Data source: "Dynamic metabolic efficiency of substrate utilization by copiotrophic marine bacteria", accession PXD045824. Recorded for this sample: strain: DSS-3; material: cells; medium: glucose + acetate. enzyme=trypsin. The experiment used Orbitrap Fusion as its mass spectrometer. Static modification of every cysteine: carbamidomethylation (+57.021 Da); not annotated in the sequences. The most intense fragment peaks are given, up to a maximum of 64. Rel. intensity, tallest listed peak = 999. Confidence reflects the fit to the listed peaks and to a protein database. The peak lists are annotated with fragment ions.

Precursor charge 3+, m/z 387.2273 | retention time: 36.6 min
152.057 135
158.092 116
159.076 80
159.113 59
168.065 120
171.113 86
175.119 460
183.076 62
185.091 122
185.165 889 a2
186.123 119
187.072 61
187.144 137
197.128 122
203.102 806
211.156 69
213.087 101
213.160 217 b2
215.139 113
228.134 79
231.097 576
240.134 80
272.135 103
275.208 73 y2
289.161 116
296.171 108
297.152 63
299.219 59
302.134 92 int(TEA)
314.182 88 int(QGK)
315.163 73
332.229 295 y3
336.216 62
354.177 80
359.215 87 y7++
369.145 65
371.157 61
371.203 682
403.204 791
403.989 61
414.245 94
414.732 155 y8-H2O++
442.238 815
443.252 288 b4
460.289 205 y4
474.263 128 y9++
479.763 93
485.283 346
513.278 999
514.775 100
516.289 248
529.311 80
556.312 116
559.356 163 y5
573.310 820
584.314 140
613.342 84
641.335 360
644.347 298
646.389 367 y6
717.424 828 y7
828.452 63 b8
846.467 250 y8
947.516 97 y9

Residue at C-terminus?
Lysine, K.

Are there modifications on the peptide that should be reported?
Modifications to report: none.

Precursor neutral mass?
1158.660 Da, calculated as (m/z − 1.00728) × 3.

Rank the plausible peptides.
1. VLTEASVQGKK: 99%
Another precursor seems to contribute: RVDAAAGLNNR/3 at m/z 386.21, with 175.119 [y1], 289.161 [y2], 371.203 [b3], 403.204 [y3], 442.238 [b4], 513.278 [b5], 516.289 [y4], 573.310 [y5], 584.314 [b6], 641.335 [b7], 644.347 [y6]